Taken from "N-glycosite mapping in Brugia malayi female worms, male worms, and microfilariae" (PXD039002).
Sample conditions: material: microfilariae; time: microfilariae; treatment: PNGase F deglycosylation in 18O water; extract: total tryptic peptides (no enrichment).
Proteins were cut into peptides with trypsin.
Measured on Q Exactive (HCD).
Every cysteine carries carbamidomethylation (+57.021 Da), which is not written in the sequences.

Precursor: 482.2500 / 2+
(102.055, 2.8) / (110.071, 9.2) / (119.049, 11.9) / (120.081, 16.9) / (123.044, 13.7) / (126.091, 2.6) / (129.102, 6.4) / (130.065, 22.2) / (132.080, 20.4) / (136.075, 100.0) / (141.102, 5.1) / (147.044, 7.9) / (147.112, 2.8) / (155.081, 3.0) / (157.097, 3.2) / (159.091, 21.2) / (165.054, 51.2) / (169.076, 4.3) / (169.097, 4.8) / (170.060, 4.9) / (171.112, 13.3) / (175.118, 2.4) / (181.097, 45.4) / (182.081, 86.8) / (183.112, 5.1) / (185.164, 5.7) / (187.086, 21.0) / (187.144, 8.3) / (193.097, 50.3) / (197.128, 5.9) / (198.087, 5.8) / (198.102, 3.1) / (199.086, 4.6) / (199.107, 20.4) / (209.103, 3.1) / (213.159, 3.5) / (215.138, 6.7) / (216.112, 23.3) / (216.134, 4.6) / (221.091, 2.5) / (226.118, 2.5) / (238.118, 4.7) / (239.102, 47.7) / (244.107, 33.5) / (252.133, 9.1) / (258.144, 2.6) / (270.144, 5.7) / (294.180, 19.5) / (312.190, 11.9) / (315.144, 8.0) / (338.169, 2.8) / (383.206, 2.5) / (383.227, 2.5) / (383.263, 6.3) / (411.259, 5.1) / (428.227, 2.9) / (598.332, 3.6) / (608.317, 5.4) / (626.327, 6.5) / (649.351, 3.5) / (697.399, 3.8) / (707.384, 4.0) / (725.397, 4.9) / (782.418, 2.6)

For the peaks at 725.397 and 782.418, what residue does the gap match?
Gap 57.021: glycine (G), residue mass 57.021.

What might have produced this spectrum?
GWAPTLVGY
Confidence: 0.98

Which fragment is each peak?
129.102 = int(VG-CO), 136.075 = Y immonium, 141.102 = int(AP-CO), 157.097 = int(VG), 159.091 = W immonium, 169.097 = int(AP), 171.112 = int(PT-CO), 181.097 = int(PT-H2O), 182.081 = y1, 185.164 = int(LV-CO), 187.144 = int(TL-CO), 197.128 = int(TL-H2O), 199.107 = int(PT), 213.159 = int(LV), 215.138 = int(TL), 216.112 = a2, 221.091 = y2-H2O, 239.102 = y2, 244.107 = b2, 252.133 = int(APT-H2O), 270.144 = int(APT), 294.180 = int(PTL-H2O), 312.190 = int(PTL), 315.144 = b3, 338.169 = y3, 383.227 = int(APTL), 411.259 = int(PTLV), 598.332 = a6, 608.317 = b6-H2O, 626.327 = b6, 649.351 = y6, 697.399 = a7, 707.384 = b7-H2O, 725.397 = b7, 782.418 = b8

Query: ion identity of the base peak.
Ion: Y immonium. m/z: 136.075. Corresponds to the immonium ion of tyrosine.

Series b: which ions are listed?
b2, b3, b6, b7 and b8.